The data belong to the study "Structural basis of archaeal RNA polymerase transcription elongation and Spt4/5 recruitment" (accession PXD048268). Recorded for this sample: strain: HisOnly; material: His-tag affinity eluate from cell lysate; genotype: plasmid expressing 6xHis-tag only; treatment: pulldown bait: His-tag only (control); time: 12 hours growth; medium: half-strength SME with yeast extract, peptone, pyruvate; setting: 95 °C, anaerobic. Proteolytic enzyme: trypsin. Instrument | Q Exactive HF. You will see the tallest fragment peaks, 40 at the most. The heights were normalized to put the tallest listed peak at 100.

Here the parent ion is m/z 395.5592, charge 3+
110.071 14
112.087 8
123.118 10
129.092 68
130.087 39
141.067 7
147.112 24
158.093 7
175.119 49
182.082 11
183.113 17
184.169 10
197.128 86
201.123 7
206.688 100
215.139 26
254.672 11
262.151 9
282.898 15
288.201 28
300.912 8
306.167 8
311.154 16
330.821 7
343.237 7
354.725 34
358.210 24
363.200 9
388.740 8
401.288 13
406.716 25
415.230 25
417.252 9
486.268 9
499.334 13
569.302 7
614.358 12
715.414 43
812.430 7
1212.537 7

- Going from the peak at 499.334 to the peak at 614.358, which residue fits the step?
  The residue mass of aspartate (D) is 115.027, which matches the gap of 115.024.

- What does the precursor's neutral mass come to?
  The calculation (m/z − 1.00728) × 3 returns 1183.656 Da.

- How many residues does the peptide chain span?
  Length: 10 residues.

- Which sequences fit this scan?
  #1 ELLNTDRPVK - 99%

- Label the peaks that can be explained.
  715.414 y6, 130.087 y1-NH3, 215.139 a2, 415.230 y7++, 406.716 y7-NH3++, 358.210 y6++, 147.112 y1, 499.334 y4, 614.358 y5, 112.087 R-NH3 immonium, 343.237 y3, 812.430 y7-NH3

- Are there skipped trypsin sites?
  It has none.